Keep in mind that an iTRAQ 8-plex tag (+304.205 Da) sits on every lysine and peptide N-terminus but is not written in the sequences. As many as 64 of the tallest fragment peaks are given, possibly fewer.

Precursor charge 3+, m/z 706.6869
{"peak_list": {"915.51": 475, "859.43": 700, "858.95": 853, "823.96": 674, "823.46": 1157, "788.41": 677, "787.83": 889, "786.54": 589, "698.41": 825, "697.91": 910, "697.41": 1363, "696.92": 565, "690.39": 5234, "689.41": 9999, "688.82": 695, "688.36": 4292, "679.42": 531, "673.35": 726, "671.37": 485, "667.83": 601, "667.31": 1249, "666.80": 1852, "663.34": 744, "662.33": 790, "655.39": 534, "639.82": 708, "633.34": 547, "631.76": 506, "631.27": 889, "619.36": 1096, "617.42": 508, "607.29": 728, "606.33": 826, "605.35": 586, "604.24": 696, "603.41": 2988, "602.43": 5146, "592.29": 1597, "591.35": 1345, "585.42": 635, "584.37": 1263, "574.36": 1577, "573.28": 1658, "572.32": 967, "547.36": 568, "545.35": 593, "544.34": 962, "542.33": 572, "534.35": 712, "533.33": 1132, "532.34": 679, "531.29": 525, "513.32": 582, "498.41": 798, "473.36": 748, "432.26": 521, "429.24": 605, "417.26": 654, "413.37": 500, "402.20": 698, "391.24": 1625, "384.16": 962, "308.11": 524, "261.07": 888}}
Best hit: M(ox)YEQEM(ox)IAIEAAINR [probable, 90%]
Elemental formula: C83[13C]7H148N23[15N]O30S2
Calculated monoisotopic mass: 2117.0440 Da
Explained intensity: 15%
Bond coverage: 6 of 14
Protein: Phosphatidylinositol 4,5-bisphosphate 3-kinase catalytic subunit beta isoform (Pik3cb, Q8BTI9)
Location: 286-300
Precursor neutral mass: 2117.039 Da
Residues whose order the peaks leave open: M1-I7, I13-R15
Ions assigned: 384.16: y3-H2O+ | 402.20: y3+ | 429.24: y8++ | 473.36: y4+ | 544.34: y5+ | 631.27: b7++ | 655.39: y6-H2O+ | 666.80: b8++ | 673.35: y6+ | 786.54: y7+ | 787.83: b10++ | 823.46: b11++ | 858.95: b12++

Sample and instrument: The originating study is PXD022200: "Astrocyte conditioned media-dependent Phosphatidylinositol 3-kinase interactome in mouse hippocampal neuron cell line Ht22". Sample source (organism): Mus musculus. Enzymatic digestion was performed using trypsin. Instrument and fragmentation method: Orbitrap Fusion, CID. Low-resolution MS/MS; allow 0.5 m/z on fragment masses.